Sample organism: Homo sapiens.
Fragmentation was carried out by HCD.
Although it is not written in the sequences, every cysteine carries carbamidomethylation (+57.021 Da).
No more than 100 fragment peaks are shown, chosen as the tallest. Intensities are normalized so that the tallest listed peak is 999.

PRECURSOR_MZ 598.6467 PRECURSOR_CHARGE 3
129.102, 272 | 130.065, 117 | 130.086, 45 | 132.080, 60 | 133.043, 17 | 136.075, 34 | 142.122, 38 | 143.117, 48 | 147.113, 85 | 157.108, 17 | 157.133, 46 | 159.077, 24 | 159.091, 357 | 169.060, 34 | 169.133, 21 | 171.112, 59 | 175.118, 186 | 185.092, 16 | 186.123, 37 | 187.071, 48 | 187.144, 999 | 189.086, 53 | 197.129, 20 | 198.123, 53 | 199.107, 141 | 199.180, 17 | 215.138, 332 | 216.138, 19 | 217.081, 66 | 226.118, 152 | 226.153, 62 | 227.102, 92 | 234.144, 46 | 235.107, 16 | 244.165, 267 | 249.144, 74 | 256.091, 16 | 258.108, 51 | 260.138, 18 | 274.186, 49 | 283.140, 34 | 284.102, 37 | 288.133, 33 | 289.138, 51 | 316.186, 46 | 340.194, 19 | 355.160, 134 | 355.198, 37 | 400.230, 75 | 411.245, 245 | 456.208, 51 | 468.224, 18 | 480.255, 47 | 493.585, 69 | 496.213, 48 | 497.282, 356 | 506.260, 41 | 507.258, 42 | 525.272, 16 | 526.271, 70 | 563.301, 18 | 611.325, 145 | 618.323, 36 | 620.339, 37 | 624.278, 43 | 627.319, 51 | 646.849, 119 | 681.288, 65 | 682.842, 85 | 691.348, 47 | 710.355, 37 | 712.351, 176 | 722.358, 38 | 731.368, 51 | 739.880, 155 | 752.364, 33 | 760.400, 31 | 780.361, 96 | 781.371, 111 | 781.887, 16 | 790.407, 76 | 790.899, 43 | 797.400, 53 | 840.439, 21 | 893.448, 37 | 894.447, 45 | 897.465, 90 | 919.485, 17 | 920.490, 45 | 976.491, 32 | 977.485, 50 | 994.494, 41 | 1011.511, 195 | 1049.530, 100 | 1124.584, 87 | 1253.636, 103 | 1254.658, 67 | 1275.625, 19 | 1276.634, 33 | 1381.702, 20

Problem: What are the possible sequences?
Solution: TITPQEINGKWDHVR
Assignment confidence: 99%

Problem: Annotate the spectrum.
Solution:
175.118 → y1+
274.186 → y2+
411.245 → y3+
526.271 → y4+
712.351 → y5+
840.439 → y6+
1011.511 → y8+
506.260 → y8++
1124.584 → y9+
1253.636 → y10+
627.319 → y10++
1381.702 → y11+
691.348 → y11++
739.880 → y12++
493.585 → y12+++
790.407 → y13++
215.138 → b2+
316.186 → b3+
897.465 → b8+
157.108 → y1-H2O+
618.323 → y10-H2O++
682.842 → y11-NH3++
731.368 → y12-NH3++
781.887 → y13-NH3++
197.129 → b2-H2O+
752.364 → b13-NH3++
187.144 → a2+
171.112 → TP-CO internal
186.123 → GK internal
198.123 → PQ-CO internal
199.107 → TP internal
226.118 → PQ internal
258.108 → QE internal
355.160 → PQE internal
456.208 → TPQE internal
159.091 → imm(W)